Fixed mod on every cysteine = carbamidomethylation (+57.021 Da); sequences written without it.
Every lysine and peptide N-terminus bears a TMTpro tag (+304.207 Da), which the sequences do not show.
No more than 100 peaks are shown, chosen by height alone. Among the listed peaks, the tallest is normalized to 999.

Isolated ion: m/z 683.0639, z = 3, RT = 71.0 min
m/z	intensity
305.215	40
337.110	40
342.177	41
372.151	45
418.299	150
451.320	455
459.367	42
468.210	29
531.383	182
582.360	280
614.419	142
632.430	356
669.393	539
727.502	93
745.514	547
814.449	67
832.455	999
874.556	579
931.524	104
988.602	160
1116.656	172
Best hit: ILTLENQVYSMK (0.99)
Modified residues: only the fixed ones; Molecular formula: C80[13C]14H157N17[15N]4O26S; Theoretical neutral mass: 2046.1680 Da; Mass error: +0.9 ppm; Cleavages seen: 11 of 11; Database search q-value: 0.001; Protein match: Golgin subfamily A member 4 (GOLGA4, Q13439); Protein positions: 1587-1598; Measured neutral mass: 2046.170 Da; Residues whose order the peaks leave open: none
Identified fragments: cleaved tag = 305.215, int(NQV) = 342.177, int(ENQ) = 372.151, b1+ = 418.299, y1+ = 451.320, b2+ = 531.383, y2+ = 582.360, b3-H2O+ = 614.419, b3+ = 632.430, y3+ = 669.393, b4-H2O+ = 727.502, b4+ = 745.514, y4-H2O+ = 814.449, y4+ = 832.455, b5+ = 874.556, y5+ = 931.524, b6+ = 988.602, b7+ = 1116.656

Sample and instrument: Species: Homo sapiens. The peptides result from digestion with trypsin. Tandem mass spectra were obtained on Q Exactive.